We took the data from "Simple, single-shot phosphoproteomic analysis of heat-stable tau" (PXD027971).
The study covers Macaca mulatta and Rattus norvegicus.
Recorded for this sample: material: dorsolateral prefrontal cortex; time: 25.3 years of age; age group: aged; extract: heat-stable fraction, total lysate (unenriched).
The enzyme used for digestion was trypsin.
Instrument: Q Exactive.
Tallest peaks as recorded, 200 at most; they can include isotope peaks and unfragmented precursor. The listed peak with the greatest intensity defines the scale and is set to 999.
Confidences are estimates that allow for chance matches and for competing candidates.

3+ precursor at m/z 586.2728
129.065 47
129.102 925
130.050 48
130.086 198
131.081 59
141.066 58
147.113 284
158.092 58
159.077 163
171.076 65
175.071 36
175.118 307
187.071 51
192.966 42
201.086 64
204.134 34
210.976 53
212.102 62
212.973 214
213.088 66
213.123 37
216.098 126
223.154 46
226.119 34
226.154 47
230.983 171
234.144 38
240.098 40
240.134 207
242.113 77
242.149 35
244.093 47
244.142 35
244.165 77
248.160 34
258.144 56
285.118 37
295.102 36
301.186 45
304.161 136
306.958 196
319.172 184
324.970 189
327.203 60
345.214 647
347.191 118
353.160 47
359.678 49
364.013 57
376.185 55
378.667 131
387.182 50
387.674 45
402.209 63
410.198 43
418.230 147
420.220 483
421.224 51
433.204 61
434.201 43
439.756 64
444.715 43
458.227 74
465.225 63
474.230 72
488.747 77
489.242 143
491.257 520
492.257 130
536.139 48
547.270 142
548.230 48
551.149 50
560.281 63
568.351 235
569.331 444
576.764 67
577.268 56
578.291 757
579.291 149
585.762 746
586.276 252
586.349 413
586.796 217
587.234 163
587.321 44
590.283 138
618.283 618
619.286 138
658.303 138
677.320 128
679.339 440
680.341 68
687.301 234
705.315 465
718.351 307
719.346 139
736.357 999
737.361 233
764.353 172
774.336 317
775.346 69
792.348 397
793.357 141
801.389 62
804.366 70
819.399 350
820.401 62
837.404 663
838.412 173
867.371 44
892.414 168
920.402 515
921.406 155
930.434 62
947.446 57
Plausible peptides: {"SRTGSESSQTGTSATSGR": "99%"}
Elemental formula: C65H113N25O32 | Error: -1.0 ppm | Cleavages seen: 14 of 17 | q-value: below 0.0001 | Measured neutral mass: 1755.797 Da
Fragment ions:
m/z 131.081: int(TG-CO)
m/z 141.066: int(TG-H2O)
m/z 158.092: y1-NH3
m/z 159.077: int(TG)
m/z 175.071: int(SS)
m/z 175.118: y1
m/z 216.098: int(SQ)
m/z 244.142: b2
m/z 319.172: y3
m/z 353.160: b7^2
m/z 359.678: y8-H2O^2
m/z 387.674: b8-H2O^2
m/z 402.209: b4
m/z 410.198: y9-H2O^2
m/z 420.220: y4
m/z 421.224: y4 iso1
m/z 474.230: y5-NH3
m/z 489.242: b5
m/z 491.257: y5
m/z 492.257: y5 iso1
m/z 560.281: y6-H2O
m/z 578.291: y6
m/z 579.291: y6 iso1
m/z 586.276: parent^3
m/z 618.283: b6
m/z 619.286: b6 iso1
m/z 677.320: a7
m/z 679.339: y7
m/z 680.341: y7 iso1
m/z 687.301: b7-H2O
m/z 705.315: b7
m/z 718.351: y8-H2O
m/z 736.357: y8
m/z 737.361: y8 iso1
m/z 764.353: a8
m/z 774.336: b8-H2O
m/z 775.346: b8-H2O iso1
m/z 792.348: b8
m/z 793.357: b8 iso1
m/z 819.399: y9-H2O
m/z 820.401: y9-H2O iso1
m/z 837.404: y9
m/z 838.412: y9 iso1
m/z 892.414: a9
m/z 920.402: b9
m/z 921.406: b9 iso1
m/z 947.446: y10-H2O